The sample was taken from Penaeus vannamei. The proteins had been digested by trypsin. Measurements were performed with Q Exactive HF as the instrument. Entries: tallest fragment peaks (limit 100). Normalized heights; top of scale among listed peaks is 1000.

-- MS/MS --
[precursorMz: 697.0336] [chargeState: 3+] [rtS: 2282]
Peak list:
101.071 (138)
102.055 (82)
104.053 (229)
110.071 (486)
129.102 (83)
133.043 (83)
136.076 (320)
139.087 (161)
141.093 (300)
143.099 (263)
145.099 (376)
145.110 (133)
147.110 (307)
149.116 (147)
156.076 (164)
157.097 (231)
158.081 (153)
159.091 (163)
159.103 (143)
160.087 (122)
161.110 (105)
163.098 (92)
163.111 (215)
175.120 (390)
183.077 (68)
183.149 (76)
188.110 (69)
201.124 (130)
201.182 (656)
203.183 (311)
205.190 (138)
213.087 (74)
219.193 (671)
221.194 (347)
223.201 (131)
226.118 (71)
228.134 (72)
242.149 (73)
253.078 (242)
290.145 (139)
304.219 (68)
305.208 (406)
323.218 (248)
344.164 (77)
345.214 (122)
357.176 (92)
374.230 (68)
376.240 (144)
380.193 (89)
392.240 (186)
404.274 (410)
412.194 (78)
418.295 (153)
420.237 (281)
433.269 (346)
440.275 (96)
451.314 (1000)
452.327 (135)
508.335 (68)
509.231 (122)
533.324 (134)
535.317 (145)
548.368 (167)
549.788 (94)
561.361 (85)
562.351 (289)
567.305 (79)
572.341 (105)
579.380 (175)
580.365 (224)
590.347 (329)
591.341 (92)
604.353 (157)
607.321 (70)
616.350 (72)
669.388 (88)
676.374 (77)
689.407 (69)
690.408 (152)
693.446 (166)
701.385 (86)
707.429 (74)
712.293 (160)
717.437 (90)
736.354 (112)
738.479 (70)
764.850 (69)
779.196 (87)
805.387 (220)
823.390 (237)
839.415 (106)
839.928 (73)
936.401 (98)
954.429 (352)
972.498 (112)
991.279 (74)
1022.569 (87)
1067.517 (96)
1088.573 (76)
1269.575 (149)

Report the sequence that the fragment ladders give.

Precursor m/z = 697.0336, charge = 3+, neutral mass = 2088.079 Da.

The y series is read from the C-terminus and starts from water plus a proton (19.018):
y1 451.314: +432.296 = K(+304.21)
y2 579.380: +128.066 = Q
y3 707.429: +128.049 = Q
y(n) 1022.569: +315.140 = a gap (could be E + W, in either order)
Between the last y ion and the whole peptide (MH+): 1066.52 = a stretch of undetermined residues

We read the b series from the N-terminus, starting from a proton (1.007):
b1 433.269: +432.262 = Q with the terminal +304.21
b(n) 607.321: +174.052 = perhaps S + S
b(n) 736.354: +129.033 = E
b(n) 823.390: +87.036 = S
b(n) 954.429: +131.039 = M
b(n) 1067.517: +113.088 = L/I
b(n) 1269.575: +202.058 = a gap (could be A + M, or D + S, in either order)

b 1269.575 plus y 707.429 differs from the neutral mass plus two protons by 113.09 = L/I

What the steps support is [iTRAQ8plex]-Q(174.052 Da)ESML(202.058 Da)LQQK[iTRAQ8plex]; they leave the rest open. L stands for leucine or isoleucine, which have the same mass.

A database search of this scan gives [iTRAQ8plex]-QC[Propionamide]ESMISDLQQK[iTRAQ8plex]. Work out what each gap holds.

The gap of 174.052 is C[Propionamide], calculated 174.046.
The gap of 202.058 is SD, calculated 202.059.
Its calculated mass is 2088.080 Da, and the precursor gives 2088.079.

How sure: 90%
Labelled peaks: 101.071 imm Q; 102.055 imm E; 104.053 imm M; 357.176 int DLQ; 433.269 b1; 451.314 y1; 561.361 y2-H2O; 562.351 y2-NH3; 579.380 y2; 607.321 b2; 690.408 y3-NH3; 707.429 y3; 736.354 b3; 805.387 b4-H2O; 823.390 b4; 954.429 b5; 1022.569 y6; 1067.517 b6; 1269.575 b8